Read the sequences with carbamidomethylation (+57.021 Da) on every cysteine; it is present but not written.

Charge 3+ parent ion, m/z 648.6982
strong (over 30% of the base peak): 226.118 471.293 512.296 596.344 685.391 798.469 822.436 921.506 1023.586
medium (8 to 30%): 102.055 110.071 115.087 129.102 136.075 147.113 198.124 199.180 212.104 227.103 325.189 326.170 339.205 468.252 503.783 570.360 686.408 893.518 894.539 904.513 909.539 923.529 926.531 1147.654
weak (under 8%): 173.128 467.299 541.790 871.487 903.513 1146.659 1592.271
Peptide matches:
- KPIQEPEVPQIDVPNLK [high]
Modifications: none; Calculated mass: 1943.0728 Da; Explained intensity: 78%; Backbone bonds with an ion: 10 of 16; Protein match: RalA-binding protein 1 (RALBP1, Q15311); Measured neutral mass: 1943.073 Da
What each peak is: b(8) at 921.51; b(7) at 822.44; y(4) at 471.29; int(PQ) at 226.12; y(7) at 798.47; y(9)++ at 512.30; y(6) at 685.39; y(9) at 1023.59; b(5) at 596.34; y(8) at 926.53; y(1) at 147.11; y(5) at 570.36; int(PQ-CO) at 198.12; int(EP) at 227.10; immonium E at 102.06; int(VPQ) at 325.19; int(PIQ) at 339.21; y(1)-H2O at 129.10; int(PN) at 212.10; y(9)-NH3++ at 503.78; int(PEV) at 326.17; b(4) at 467.30

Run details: Biological source: Homo sapiens. The peptides result from digestion with trypsin. Method used for fragmentation: HCD.